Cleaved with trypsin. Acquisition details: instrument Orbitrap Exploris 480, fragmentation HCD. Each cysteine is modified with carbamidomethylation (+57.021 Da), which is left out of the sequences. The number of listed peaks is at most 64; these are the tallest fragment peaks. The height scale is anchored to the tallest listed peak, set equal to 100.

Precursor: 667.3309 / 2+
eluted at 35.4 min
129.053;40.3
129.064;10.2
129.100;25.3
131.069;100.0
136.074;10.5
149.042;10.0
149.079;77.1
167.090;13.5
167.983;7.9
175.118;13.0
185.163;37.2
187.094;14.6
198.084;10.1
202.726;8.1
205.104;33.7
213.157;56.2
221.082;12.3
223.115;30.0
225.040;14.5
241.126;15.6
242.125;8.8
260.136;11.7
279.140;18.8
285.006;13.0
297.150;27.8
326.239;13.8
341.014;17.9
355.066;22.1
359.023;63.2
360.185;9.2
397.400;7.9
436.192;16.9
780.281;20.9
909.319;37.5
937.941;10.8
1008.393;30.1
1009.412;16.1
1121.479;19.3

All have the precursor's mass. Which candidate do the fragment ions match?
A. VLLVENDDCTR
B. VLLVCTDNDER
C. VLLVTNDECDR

A, that is, VLLVENDDCTR.

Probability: 0.90
Fragment assignments: 213.157 [b2], 909.319 [y7], 185.163 [a2], 1008.393 [y8], 780.281 [y6], 1121.479 [y9], 436.192 [y3], 326.239 [b3], 175.118 [y1]